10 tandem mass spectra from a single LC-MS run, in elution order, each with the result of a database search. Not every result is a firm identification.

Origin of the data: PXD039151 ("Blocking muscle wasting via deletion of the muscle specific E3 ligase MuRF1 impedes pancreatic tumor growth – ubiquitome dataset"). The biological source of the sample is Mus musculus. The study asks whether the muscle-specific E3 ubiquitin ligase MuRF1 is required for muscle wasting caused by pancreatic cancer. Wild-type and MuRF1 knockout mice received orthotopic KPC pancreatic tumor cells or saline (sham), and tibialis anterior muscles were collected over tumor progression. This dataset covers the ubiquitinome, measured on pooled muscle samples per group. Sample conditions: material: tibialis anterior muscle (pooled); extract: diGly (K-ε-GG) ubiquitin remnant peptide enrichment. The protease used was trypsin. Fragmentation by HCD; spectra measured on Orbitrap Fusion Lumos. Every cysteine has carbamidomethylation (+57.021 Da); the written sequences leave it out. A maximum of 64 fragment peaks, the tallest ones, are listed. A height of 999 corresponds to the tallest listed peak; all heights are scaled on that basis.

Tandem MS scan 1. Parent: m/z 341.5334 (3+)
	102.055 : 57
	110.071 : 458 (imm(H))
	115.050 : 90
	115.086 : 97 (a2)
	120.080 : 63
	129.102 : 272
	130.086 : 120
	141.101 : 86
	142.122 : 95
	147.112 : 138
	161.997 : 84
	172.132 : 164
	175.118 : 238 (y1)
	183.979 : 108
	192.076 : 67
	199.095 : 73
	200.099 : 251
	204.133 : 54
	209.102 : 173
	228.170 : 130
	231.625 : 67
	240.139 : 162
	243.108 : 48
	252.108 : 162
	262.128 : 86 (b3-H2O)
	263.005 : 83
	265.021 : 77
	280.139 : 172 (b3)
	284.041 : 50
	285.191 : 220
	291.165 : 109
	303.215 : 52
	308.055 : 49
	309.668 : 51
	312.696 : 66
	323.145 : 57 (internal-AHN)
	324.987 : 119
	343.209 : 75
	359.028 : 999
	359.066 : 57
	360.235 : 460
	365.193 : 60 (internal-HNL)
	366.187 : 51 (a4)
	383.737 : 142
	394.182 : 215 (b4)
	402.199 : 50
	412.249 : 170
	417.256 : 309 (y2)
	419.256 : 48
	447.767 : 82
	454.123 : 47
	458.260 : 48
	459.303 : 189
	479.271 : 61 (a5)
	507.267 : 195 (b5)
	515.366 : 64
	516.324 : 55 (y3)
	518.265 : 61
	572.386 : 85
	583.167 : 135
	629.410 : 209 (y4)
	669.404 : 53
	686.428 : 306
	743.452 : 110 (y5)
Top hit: AAHNLVK(+114.04)R, secure, 99%

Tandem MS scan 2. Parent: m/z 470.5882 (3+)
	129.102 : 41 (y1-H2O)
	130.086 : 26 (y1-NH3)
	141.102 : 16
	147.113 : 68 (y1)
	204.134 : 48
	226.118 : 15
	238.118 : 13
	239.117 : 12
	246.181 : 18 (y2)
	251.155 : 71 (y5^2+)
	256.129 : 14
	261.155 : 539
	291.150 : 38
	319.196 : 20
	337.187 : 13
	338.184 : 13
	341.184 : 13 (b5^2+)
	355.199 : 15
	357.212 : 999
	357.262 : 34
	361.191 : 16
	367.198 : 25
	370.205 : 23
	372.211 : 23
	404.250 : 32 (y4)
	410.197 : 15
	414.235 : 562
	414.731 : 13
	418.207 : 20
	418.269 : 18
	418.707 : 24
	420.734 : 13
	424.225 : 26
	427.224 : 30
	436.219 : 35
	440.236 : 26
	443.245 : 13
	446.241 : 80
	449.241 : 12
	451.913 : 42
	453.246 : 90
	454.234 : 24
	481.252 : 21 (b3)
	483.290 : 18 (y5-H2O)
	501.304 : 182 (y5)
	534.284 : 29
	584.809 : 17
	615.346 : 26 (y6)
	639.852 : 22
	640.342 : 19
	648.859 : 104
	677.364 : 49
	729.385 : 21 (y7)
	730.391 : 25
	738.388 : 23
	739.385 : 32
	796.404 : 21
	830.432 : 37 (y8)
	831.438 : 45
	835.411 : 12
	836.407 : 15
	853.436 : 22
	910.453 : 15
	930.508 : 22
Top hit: K(+114.04)THVTNNPGTVK, probable, 90%

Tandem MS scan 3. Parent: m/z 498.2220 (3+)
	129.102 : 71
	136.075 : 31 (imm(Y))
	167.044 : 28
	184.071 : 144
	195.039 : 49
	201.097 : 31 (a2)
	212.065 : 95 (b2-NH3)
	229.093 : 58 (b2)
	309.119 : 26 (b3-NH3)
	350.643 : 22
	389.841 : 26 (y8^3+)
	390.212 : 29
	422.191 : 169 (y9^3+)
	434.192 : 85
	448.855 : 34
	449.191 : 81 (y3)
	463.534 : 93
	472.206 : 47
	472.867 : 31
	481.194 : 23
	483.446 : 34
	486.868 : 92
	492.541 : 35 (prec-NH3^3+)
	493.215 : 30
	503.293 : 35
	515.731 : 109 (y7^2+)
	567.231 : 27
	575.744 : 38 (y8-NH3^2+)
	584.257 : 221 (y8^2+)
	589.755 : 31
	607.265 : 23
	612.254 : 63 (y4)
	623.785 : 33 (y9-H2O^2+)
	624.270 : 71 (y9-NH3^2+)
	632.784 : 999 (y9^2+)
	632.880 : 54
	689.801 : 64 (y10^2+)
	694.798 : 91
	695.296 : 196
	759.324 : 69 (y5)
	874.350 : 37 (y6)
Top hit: NNPHRDFYNCR, secure, 99%

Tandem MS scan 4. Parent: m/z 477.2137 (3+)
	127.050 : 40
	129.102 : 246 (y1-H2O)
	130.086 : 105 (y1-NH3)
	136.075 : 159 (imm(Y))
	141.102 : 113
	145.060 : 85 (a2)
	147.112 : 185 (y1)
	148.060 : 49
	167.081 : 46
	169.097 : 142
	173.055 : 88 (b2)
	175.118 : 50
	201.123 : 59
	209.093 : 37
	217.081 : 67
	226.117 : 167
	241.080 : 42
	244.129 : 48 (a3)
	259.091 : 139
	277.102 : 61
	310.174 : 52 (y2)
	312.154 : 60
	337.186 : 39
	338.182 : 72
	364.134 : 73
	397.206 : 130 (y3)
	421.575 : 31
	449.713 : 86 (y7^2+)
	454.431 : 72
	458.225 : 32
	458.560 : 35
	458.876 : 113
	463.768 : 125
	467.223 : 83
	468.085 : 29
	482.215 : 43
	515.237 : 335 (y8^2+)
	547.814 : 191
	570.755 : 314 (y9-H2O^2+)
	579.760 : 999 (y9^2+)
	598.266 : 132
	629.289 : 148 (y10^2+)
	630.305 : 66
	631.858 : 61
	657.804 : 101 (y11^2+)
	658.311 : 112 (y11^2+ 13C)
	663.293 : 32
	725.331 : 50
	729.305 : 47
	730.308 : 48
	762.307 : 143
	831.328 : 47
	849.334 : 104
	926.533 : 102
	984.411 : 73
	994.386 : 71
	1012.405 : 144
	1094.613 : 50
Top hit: DGVEMTREDSYK, secure, 99%

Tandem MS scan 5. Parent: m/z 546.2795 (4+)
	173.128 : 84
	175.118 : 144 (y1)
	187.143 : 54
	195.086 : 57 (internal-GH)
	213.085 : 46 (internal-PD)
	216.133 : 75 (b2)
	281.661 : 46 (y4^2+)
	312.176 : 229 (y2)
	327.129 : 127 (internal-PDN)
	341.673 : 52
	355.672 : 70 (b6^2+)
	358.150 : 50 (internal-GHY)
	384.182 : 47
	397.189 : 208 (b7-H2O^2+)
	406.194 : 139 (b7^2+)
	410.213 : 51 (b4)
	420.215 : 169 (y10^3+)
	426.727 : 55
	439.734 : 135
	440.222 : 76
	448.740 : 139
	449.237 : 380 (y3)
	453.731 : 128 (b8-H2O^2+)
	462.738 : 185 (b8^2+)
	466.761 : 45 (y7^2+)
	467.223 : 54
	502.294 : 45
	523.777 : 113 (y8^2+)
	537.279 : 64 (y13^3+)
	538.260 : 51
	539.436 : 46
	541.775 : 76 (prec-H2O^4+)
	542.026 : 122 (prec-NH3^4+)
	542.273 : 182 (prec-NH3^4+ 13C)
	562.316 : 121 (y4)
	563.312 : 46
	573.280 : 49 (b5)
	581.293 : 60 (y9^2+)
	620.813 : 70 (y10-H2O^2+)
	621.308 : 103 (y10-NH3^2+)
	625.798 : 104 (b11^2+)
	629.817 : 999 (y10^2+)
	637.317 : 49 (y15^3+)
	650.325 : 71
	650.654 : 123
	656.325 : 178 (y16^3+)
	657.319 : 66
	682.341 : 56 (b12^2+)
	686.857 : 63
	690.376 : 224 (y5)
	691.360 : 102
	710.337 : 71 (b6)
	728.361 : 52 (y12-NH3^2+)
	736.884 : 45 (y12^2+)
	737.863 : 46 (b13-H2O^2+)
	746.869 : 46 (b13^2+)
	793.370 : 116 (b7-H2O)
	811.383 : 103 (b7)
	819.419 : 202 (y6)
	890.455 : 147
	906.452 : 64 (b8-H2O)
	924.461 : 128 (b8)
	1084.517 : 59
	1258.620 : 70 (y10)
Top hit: SKGHYHTIPDNLEQLHHR, secure, 99%

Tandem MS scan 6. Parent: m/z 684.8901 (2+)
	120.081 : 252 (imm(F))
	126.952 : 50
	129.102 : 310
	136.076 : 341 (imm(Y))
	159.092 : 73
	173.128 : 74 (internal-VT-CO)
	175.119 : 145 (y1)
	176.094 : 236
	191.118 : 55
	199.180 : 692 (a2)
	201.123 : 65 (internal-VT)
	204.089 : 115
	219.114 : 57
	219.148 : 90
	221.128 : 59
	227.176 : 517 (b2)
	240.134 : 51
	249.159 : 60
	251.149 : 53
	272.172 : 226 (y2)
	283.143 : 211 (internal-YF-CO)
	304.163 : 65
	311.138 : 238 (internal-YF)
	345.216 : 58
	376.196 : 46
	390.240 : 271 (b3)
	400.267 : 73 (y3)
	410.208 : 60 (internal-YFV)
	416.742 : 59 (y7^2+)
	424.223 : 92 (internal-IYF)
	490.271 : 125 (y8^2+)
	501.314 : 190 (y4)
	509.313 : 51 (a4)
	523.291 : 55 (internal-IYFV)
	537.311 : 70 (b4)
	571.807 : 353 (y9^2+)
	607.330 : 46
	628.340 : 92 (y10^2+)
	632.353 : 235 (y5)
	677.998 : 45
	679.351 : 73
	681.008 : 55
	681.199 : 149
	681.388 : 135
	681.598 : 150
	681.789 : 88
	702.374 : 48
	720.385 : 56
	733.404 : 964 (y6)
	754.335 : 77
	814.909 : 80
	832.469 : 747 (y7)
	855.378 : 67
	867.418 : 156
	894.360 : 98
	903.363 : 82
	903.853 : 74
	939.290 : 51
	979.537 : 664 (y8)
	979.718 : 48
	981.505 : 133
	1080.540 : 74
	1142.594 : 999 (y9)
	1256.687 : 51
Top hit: IIYFVTMTKPR, secure, 99%

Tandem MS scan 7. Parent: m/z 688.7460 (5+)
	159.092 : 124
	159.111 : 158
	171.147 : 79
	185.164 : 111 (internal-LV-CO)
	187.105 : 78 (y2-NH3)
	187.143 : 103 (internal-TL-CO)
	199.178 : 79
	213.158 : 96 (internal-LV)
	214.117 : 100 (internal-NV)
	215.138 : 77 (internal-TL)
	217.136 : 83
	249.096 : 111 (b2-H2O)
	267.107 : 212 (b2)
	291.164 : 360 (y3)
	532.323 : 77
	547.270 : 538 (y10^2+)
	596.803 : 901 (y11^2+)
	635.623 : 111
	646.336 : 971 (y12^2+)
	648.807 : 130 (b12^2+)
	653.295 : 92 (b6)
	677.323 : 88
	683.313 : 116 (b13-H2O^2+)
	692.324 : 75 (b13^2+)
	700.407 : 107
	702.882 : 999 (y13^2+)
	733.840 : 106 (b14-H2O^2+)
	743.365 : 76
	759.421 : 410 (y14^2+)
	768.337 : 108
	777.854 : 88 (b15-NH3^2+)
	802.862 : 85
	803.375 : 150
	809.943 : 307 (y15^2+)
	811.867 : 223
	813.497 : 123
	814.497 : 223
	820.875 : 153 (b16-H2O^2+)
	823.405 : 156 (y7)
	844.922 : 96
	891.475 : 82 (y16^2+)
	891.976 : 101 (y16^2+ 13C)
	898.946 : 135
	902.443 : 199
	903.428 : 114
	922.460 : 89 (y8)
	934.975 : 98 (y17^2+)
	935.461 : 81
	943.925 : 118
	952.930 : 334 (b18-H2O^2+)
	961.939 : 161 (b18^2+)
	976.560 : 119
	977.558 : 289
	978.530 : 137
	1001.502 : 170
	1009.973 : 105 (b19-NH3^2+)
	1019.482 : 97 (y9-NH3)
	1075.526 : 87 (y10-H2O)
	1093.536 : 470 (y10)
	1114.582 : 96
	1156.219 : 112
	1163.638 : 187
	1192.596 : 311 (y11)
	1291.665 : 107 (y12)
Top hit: EHGESLDKASIESTSSYTLLVVGNVNRFDSGK, probable, 90%

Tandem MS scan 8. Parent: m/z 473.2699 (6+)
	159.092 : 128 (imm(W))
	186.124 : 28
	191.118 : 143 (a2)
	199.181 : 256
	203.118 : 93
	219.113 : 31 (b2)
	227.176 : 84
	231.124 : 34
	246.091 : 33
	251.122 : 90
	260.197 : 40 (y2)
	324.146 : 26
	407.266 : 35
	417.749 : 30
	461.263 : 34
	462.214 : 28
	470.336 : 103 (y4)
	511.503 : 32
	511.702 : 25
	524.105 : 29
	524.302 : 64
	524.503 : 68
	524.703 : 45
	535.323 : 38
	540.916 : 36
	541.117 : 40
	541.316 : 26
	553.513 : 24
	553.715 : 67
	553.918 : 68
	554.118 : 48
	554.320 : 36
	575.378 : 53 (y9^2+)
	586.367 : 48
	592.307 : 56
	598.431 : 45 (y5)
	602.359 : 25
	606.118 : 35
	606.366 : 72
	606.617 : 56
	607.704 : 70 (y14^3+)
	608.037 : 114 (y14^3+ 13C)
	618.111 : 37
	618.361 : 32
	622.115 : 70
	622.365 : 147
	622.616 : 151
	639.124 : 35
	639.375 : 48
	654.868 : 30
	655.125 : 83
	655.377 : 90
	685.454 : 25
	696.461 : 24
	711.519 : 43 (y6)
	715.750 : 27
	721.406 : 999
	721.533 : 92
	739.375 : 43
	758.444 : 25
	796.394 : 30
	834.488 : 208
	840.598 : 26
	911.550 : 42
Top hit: AFMNVKHWPWM(+15.99)KLYFKIKPLLK, uncertain, 55%; else AFM(+15.99)NVKHWPWMKLYFKIKPLLK, outside chance, 30%

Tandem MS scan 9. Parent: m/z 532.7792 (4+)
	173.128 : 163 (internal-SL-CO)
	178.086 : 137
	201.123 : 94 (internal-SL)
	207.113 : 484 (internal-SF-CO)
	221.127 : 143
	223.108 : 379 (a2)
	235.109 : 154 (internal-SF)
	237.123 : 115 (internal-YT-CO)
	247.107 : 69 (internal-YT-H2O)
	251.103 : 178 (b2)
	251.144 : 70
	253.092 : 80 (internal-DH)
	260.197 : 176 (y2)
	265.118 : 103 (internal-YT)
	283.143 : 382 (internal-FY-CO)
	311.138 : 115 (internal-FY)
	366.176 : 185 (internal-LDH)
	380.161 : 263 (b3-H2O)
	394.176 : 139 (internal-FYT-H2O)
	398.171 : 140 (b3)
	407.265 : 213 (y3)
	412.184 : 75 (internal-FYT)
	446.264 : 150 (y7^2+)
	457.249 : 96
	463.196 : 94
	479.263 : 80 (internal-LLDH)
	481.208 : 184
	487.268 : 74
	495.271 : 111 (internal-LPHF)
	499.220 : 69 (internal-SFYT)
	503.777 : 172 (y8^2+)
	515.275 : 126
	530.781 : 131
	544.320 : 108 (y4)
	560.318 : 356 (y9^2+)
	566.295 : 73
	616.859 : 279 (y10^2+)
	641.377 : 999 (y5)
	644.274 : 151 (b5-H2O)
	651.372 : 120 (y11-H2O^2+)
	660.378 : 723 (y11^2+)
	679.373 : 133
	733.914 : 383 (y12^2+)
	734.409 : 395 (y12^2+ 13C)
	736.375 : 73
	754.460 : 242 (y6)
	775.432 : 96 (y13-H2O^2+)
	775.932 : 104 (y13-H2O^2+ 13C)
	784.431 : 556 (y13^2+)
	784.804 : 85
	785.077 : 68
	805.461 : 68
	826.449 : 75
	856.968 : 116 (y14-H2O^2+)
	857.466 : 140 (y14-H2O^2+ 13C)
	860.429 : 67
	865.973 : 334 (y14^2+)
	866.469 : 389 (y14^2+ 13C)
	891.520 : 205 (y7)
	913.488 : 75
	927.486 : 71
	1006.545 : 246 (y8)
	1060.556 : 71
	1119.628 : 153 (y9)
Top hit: YSFYTFSLLDHLPHFIK, secure, 99%

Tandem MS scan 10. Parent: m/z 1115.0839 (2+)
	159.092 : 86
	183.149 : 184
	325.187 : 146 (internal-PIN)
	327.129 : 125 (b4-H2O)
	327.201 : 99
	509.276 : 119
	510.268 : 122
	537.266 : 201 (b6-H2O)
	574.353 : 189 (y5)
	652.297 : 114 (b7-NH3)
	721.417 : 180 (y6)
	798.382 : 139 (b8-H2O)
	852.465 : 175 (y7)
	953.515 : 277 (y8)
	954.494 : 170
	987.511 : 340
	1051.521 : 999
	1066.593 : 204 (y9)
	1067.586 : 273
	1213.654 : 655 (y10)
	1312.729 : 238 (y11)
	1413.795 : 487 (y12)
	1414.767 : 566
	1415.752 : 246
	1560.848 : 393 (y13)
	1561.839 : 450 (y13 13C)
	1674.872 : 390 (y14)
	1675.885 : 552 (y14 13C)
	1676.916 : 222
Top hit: EASGPINFTVFLTMFGEKLK, secure, 99%